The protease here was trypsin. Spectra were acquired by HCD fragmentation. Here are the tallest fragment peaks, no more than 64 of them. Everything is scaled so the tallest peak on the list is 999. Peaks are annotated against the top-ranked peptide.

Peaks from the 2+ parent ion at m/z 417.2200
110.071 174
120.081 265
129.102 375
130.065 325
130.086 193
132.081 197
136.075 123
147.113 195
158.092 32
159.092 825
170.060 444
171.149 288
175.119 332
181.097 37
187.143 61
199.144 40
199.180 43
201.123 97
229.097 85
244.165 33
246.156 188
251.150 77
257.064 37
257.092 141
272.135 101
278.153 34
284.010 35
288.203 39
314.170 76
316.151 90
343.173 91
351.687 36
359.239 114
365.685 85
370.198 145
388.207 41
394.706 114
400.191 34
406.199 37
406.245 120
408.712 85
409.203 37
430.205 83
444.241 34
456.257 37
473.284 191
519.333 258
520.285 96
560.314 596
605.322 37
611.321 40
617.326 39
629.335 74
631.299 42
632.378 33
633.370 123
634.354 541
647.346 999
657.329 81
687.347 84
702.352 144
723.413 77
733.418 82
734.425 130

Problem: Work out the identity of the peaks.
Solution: 158.092 = y1-NH3, 159.092 = imm W, 175.119 = y1, 246.156 = y2, 359.239 = y3, 456.257 = y4-NH3, 473.284 = y4, 560.314 = y5, 629.335 = y6-H2O, 647.346 = y6

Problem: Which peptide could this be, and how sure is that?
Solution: WSSNLAR
Probability: 90%